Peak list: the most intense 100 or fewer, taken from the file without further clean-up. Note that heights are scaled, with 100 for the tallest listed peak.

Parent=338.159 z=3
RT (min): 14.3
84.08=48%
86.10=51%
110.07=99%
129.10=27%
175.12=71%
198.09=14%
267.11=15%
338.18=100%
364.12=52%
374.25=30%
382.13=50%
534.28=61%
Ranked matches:
- HEDPC[+57.0215]AKR, near certain, 99%
PTMs: carbamidomethylation on C5
Chemical formula: C40H65N15O14S
Calculated monoisotopic mass: 1011.4556 Da
Explained intensity: 69%
Bond coverage: 5 of 7
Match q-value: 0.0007
Order not fixed by the main ion series: H1-E2, A6-K7
Assignments:
84.08 imm. K-NH3
110.07 imm. H
175.12 y1+
267.11 b2+
364.12 b3-H2O+
374.25 y3+
382.13 b3+
534.28 y4+

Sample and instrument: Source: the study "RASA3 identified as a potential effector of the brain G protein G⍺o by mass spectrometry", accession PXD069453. The sample analysed here came from Mus musculus. Sample details: material: whole brain lysate immunoprecipitate; treatment: anti-Gαo IP, GDP; dose: 100 µM nucleotide; extract: gel plug in-gel tryptic digest. Proteolytic enzyme: trypsin. The mass spectrometer used for acquisition was Q Exactive Plus.